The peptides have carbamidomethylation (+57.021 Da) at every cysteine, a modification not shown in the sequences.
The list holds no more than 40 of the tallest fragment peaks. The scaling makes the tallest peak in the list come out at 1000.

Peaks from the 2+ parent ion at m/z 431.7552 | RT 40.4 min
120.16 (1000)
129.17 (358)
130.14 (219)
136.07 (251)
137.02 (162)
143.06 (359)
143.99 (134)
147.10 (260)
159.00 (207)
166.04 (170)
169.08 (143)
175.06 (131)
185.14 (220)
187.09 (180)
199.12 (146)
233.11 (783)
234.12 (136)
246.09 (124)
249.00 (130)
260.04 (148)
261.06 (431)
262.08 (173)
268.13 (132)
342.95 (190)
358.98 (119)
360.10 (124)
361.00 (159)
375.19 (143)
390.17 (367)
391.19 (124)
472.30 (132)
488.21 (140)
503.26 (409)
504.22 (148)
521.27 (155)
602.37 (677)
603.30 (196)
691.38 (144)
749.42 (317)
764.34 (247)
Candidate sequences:
1) LFNEVIK, probability 0.80
2) FLNEVLK, probability 0.15
The evidence is split between these peptides.
Ions assigned, taking the likeliest candidate:
147.10 → y1
260.04 → y2
488.21 → y4
602.37 → y5
749.42 → y6
261.06 → b2
375.19 → b3
129.17 → y1-18
233.11 → a2
120.16 → Imm-F

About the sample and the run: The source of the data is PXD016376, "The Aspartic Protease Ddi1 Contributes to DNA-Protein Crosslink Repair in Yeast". The sample was sourced from Saccharomyces cerevisiae. Recorded for this sample: material: chromatin fraction. Cleavage enzyme: trypsin. MS2 spectra: HCD, acquired on Orbitrap Fusion. MS2 resolution: low (0.5 m/z tolerance).